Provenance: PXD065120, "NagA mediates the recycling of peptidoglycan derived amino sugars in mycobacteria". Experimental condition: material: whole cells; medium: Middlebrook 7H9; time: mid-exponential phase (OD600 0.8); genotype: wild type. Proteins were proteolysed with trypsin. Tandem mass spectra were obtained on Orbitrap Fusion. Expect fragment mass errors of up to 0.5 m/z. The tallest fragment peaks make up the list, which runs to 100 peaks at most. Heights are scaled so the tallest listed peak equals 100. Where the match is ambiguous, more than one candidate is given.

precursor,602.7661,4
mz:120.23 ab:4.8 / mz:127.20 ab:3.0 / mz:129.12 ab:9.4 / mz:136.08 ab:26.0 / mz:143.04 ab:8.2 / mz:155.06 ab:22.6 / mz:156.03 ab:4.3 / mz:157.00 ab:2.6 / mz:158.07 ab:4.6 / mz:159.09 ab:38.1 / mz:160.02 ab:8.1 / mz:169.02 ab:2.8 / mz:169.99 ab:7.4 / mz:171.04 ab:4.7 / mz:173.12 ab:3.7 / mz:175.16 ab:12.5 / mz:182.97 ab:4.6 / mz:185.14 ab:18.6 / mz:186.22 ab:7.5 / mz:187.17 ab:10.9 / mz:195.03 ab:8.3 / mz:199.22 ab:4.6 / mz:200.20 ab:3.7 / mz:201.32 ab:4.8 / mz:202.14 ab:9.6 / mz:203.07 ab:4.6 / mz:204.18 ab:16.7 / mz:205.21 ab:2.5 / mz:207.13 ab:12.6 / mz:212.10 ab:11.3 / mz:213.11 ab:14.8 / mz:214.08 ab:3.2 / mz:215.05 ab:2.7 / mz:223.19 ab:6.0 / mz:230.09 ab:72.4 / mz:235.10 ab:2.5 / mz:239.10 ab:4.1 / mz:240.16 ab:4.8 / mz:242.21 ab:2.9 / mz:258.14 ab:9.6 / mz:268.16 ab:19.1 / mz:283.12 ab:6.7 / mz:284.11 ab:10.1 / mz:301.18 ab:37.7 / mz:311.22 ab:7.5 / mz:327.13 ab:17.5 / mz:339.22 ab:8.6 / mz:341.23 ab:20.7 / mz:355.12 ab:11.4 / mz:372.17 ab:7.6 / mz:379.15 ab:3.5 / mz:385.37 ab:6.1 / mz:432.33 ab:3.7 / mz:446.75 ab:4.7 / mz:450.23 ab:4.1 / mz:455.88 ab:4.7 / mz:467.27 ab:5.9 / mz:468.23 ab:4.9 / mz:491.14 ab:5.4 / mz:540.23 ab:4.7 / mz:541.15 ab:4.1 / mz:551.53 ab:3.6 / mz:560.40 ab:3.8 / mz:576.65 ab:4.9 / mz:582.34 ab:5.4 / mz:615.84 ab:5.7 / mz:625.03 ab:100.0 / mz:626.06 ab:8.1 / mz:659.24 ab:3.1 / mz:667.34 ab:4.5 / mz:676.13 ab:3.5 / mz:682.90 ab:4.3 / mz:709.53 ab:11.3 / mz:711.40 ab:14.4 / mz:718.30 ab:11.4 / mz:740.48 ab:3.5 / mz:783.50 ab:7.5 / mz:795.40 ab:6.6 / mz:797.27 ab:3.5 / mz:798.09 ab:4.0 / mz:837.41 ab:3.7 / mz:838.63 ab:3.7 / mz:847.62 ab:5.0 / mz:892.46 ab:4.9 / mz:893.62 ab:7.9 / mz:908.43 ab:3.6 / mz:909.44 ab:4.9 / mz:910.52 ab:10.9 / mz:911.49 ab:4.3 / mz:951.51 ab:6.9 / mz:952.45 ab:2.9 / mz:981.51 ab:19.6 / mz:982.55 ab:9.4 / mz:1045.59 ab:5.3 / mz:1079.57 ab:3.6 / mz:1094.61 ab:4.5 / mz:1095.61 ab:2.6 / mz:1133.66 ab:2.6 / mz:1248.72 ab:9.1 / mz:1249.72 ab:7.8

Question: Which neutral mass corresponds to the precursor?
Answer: A neutral mass of 2407.035 Da follows from (m/z − 1.00728) × 4.

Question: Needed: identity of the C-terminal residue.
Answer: R (arginine).

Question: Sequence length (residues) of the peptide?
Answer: 20 residues in total.

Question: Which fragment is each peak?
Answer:
175.16  y1
837.41  y6
951.51  y7
1079.57  y8
625.03  y10(2+)
682.90  y11(2+)
740.48  y12(2+)
798.09  y13(2+)
847.62  y14(2+)
185.14  b2-H2O
120.23  imm. F
136.08  imm. Y
952.45  y7+i

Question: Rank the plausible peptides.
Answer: DSYSFDVDDDGLKNAYYQHR [high, 99%]

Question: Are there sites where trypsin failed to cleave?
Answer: Missed cleavages: 1; C-terminal to K13.

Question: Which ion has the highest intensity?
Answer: The signal at m/z 625.03 corresponds to y10(2+), namely the last 10 residues (GLKNAYYQHR), charge 2+.